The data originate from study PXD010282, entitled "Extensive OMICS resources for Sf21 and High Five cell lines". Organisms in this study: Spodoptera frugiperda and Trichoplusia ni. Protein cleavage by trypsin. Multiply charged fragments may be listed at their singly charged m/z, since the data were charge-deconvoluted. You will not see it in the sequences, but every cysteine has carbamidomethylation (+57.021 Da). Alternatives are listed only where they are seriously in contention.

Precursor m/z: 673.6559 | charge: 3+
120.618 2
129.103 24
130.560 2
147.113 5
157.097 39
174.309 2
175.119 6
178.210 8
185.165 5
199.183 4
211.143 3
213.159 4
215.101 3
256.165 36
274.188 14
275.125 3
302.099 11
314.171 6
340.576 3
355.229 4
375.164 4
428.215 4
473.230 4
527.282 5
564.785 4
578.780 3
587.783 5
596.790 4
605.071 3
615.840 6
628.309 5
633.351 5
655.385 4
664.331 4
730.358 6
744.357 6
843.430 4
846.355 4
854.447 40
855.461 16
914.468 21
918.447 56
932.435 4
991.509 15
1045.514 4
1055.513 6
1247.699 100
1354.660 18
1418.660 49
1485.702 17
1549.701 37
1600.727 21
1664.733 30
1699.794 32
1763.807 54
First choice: [Carbamyl]-LVVDMPEHHPGNLGGTM[Oxidation]R (tentative, 55%); else [Carbamyl]-LVVDMPEHHP[Oxidation]GNLGGTMR (doubtful, 35%)
Too few site-determining ions to place the modification firmly.
Protein: CTP synthase (LOC113507725, A0A7E5X1B5); Protein positions: 436-453; Protein's organism: Trichoplusia ni
Assignments, assuming the first:
129.103,a1
157.097,b1
175.119,y1
215.101,int. VD
256.165,b2
275.125,int. HH
314.171,int. VVD
355.229,b3
564.785,y11-CH4SO 2+
587.783,y11-H2O 2+
596.790,y11 2+
628.309,b11 2+
854.447,y9-CH4SO
918.447,y9
991.509,y10-CH4SO
1055.513,y10
1354.660,y13-CH4SO
1418.660,y13
1485.702,y14-CH4SO
1549.701,y14
1600.727,y15-CH4SO
1664.733,y15
1699.794,y16-CH4SO
1763.807,y16